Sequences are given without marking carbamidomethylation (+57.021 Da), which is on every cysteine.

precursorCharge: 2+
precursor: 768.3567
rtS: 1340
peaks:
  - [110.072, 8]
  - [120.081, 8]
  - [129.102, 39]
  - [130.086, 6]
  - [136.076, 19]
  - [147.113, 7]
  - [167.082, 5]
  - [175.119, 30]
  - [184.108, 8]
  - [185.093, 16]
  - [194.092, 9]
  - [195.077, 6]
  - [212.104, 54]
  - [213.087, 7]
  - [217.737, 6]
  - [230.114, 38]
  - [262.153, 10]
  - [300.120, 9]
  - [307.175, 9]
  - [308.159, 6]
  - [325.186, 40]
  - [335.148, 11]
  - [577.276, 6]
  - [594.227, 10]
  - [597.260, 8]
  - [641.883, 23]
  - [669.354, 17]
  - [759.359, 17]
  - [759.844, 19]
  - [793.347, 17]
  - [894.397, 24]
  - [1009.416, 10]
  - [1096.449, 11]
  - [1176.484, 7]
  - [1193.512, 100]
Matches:
1. QTLPSDTSELECR	0.99
Modifications: only the fixed ones; Molecular formula: C61H102N18O26S; Stretches of unproven order: Q1-T2, S8-E9, L10-E11
Annotated peaks: 167.082 (internal-PS-H2O), 175.119 (y1), 185.093 (internal-PS), 212.104 (b2-H2O), 213.087 (b2-NH3), 230.114 (b2), 300.120 (internal-PSD), 325.186 (b3-H2O), 335.148 (y2), 577.276 (y4), 597.260 (y10++), 759.359 (prec-H2O++), 759.844 (prec-NH3++), 793.347 (y6), 894.397 (y7), 1009.416 (y8), 1096.449 (y9), 1176.484 (y10-NH3), 1193.512 (y10)

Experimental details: The analysed material came from Mus musculus. Conditions of this sample: strain: GAN-KP gastric cancer cells; material: extracellular vesicles from conditioned medium. The protease used was trypsin. For these measurements the instrument was Q Exactive.